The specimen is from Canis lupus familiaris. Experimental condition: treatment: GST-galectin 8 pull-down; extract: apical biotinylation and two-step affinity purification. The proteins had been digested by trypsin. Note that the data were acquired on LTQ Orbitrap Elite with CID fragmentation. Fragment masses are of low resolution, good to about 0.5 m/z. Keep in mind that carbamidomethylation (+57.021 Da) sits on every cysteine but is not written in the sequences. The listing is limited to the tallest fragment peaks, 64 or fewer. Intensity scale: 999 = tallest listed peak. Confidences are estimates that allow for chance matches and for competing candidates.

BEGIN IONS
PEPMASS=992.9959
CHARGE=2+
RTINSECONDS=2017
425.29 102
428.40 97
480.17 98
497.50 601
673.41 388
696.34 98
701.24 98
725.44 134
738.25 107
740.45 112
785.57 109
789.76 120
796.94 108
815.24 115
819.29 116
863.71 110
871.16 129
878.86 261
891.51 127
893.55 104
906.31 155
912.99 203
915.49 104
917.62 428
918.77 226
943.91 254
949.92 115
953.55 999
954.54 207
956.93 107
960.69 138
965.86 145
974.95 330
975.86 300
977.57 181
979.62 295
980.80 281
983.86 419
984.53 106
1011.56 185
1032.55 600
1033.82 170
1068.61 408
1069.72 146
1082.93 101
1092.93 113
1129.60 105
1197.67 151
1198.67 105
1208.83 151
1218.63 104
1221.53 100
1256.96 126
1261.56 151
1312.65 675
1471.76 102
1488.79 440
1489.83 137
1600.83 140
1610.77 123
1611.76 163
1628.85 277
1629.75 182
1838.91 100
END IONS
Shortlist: {"RKPDEVLDDEDTGSAPLK": "99%"}
Modified residues: none | Chemical formula: C83H137N23O33 | Theoretical neutral mass: 1983.9749 Da | Cleavages seen: 10 of 17 | Protein: Basigin (BSG, A0A8C0YVS3) | Residues: 249-266 | Taxon: Canis lupus | Observed mass: 1983.977 Da
Annotation:
428.40,y4
497.50,b4
673.41,y7
725.44,b6
863.71,b16++
917.62,y9
918.77,y9 isotope
953.55,b8
954.54,b8 isotope
983.86,p-H2O++
1032.55,y10
1068.61,b9
1069.72,b9 isotope
1129.60,y11-H2O
1197.67,b10
1198.67,b10 isotope
1312.65,b11
1471.76,y14-NH3
1488.79,y14
1489.83,y14 isotope
1600.83,a15
1610.77,b15-H2O
1611.76,b15-NH3
1628.85,b15
1629.75,b15 isotope
1838.91,b17